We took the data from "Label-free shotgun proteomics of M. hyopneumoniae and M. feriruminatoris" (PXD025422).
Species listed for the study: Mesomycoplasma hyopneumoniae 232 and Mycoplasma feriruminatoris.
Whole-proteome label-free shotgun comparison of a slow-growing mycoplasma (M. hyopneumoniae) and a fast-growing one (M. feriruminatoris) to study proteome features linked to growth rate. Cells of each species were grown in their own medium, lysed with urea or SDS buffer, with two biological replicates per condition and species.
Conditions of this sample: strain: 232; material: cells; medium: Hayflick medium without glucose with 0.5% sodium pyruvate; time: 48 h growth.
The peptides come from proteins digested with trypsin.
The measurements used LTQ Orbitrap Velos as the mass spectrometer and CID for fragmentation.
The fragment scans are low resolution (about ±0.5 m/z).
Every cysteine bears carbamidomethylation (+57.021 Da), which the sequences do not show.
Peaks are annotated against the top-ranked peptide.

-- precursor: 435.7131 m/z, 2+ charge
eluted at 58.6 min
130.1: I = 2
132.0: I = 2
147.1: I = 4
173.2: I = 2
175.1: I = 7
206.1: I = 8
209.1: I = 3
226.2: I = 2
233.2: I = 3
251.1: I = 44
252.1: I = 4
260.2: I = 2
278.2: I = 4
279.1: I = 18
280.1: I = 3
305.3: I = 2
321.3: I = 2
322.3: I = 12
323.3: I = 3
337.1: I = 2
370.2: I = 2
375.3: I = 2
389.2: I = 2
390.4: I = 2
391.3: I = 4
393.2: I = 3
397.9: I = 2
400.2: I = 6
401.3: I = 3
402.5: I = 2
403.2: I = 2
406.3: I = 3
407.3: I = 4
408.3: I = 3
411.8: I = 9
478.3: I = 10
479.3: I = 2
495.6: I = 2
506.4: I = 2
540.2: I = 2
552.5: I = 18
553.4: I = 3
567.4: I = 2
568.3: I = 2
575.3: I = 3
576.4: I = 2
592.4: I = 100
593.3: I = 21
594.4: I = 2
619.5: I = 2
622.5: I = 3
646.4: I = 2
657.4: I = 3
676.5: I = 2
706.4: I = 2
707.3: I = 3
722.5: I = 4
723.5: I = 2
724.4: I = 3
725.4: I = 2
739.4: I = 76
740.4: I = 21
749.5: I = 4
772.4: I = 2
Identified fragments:
592.4 → y5
739.4 → y6
251.1 → a2
593.3 → b5
740.4 → y6 isotope
279.1 → b2
478.3 → y4
391.3 → y3
278.2 → y2
147.1 → y1
393.2 → b3
724.4 → b6
707.3 → b6-NH3
375.3 → b3-H2O
594.4 → b5 isotope
130.1 → y1-NH3
479.3 → y4 isotope
706.4 → b6-H2O
725.4 → b6 isotope
Possible identities:
- MFNSLMK, 99%
PTMs: none; Molecular formula: C38H63N9O10S2; Monoisotopic mass: 869.4139 Da; Precursor mass error: -2.6 ppm; Bonds covered: 6 of 6; Source protein: Peptide chain release factor 1 (prfA, Q601F9); Protein positions: 5-11; Species: Mesomycoplasma hyopneumoniae; Stretches of unproven order: none